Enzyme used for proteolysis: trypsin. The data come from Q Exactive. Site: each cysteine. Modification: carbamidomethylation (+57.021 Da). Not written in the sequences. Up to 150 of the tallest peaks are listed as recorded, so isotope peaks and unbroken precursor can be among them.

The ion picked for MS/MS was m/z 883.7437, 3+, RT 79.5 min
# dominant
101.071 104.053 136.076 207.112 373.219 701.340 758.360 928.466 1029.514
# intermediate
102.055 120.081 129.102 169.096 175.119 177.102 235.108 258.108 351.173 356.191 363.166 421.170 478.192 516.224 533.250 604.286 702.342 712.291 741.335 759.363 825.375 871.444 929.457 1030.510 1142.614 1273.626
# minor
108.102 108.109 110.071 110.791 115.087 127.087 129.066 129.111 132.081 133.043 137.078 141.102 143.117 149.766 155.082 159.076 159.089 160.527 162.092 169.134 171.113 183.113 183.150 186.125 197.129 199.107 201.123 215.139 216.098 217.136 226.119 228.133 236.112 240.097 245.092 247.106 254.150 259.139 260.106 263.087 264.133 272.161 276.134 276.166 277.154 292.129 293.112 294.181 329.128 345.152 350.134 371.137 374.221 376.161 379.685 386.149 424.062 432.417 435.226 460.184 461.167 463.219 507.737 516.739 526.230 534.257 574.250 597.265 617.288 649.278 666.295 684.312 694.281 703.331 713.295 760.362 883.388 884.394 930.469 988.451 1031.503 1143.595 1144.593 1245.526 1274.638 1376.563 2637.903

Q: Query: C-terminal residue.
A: Arginine, symbol R.

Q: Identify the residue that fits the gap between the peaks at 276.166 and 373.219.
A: A difference of 97.053 is observed; it matches proline (P), residue mass 97.053.

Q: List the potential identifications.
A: SFQYADIYEQMMLTGLGPACPTR
Certainty: very high

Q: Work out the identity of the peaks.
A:
101.071 immonium Q
102.055 immonium E
104.053 immonium M
120.081 immonium F
127.087 int(GP-CO)
133.043 immonium C(cam)
136.076 immonium Y
137.078 immonium Y isotope
141.102 int(PA-CO)
143.117 int(GL-CO)
155.082 int(GP)
159.076 int(TG)
169.096 int(PA)
171.113 int(GL)
175.119 y1
197.129 int(LT-H2O)
199.107 int(PT)
207.112 a2
215.139 int(LT)
226.119 int(GPA)
228.133 int(GLG)
235.108 b2
236.112 b2 isotope
240.097 int(EQ-H2O)
254.150 int(LTG-H2O)
258.108 int(EQ)
259.139 y2-NH3
260.106 int(QM)
263.087 int(MM)
264.133 int(QY-CO)
272.161 int(LTG)
276.134 int(FQ)
276.166 y2
277.154 int(IY)
292.129 int(QY)
293.112 int(YE)
329.128 int(PAC)
345.152 b3-H2O
350.134 int(YAD)
351.173 y6^2+
356.191 y3-NH3
363.166 b3
373.219 y3
374.221 y3 isotope
379.685 y7^2+
386.149 int(GPAC)
421.170 int(YEQ)
463.219 int(YADI)
478.192 int(QYAD)
516.224 y4-NH3
526.230 b4
533.250 y4
534.257 int(IYEQ)
597.265 b5
604.286 y5
684.312 y6-NH3
694.281 b6-H2O
701.340 y6
702.342 y6 isotope
712.291 b6
713.295 b6 isotope
741.335 y7-NH3
758.360 y7
759.363 y7 isotope
760.362 y7 2nd isotope
825.375 b7
871.444 y8
928.466 y9
1029.514 y10
1030.510 y10 isotope
1273.626 y12
1274.638 y12 isotope

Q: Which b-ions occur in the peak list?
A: b2, b3, b4, b5, b6 and b7.